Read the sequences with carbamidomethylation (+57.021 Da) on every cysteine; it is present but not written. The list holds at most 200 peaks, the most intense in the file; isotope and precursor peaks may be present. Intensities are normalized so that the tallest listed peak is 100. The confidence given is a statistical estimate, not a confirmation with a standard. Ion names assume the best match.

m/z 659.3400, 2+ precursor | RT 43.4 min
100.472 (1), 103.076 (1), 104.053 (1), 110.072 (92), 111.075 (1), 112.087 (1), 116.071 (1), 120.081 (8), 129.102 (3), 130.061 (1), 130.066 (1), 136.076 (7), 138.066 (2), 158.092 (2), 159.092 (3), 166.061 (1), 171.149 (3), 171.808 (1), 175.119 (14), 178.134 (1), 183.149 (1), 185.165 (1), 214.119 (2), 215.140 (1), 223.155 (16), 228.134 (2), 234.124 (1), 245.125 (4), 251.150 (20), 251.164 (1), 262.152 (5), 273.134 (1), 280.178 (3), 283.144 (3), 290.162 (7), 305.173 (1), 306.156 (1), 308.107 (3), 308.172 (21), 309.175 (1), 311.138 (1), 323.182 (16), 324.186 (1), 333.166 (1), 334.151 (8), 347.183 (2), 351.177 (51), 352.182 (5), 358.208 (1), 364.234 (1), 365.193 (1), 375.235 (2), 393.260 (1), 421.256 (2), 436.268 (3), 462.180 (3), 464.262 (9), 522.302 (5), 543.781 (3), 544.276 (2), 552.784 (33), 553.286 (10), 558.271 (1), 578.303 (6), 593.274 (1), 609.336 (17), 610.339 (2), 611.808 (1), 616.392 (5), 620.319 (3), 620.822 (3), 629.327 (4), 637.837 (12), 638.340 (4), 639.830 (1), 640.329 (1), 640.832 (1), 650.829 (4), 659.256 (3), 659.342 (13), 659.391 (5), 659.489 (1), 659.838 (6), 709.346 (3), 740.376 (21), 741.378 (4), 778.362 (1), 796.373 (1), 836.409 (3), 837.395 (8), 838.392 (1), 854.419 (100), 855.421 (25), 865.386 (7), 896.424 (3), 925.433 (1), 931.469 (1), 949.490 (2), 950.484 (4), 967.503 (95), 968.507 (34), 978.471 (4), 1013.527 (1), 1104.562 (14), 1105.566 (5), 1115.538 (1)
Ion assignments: 175.119 (y(1) +R), 262.152 (y(2) +S), 375.235 (y(3) +I), 522.302 (y(4) +F), 609.336 (y(5) +S), 305.173 (y(5)^2), 740.376 (y(6) +M), 854.419 (y(7) +N), 967.503 (y(8) +L), 1104.562 (y(9) +H), 552.784 (y(9)^2), 214.119 (b(2) +(carb)-GL), 351.177 (b(3) +H), 464.262 (b(4) +L), 578.303 (b(5) +N), 709.346 (b(6) +M), 796.373 (b(7) +S), 158.092 (y(1)-NH3), 245.125 (y(2)-NH3), 358.208 (y(3)-NH3), 836.409 (y(7)-H2O), 837.395 (y(7)-NH3), 949.490 (y(8)-H2O), 950.484 (y(8)-NH3), 543.781 (y(9)-H2O^2), 544.276 (y(9)-NH3^2), 333.166 (b(3)-H2O), 778.362 (b(7)-H2O), 925.433 (b(8)-H2O), 323.182 (a(3)), 436.268 (a(4)), 650.829 (parent-NH3^2), 659.342 (parent^2), 223.155 (internal LH-CO), 228.134 (internal LN), 251.150 (internal LH), 364.234 (internal LHL), 365.193 (internal HLN), 104.053 (immonium M), 110.072 (immonium H), 112.087 (immonium R-NH3), 120.081 (immonium F), 111.075 (immonium H iso1), 324.186 (a(3) iso1), 352.182 (b(3) iso1), 553.286 (y(9)^2 iso1), 610.339 (y(5) iso1), 659.838 (parent^2 iso1), 741.378 (y(6) iso1), 838.392 (y(7)-NH3 iso1), 855.421 (y(7) iso1), 968.507 (y(8) iso1), 1105.566 (y(9) iso1)
Call: (carb)-GLHLNMSFISR
Confidence: 90%
Molecular formula: C57H92N18O16S | Error: -0.4 ppm | Matched intensity: 82% | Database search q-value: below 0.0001 | Organism: Mus musculus | Observed mass: 1316.665 Da

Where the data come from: Biological source: Mus musculus. Experimental condition: strain: NIH3T3; material: cell lysate; extract: biotinylated 20(S)-hydroxycholesterol probe pulldown. The enzyme used for digestion was trypsin. MS/MS fragmentation: HCD.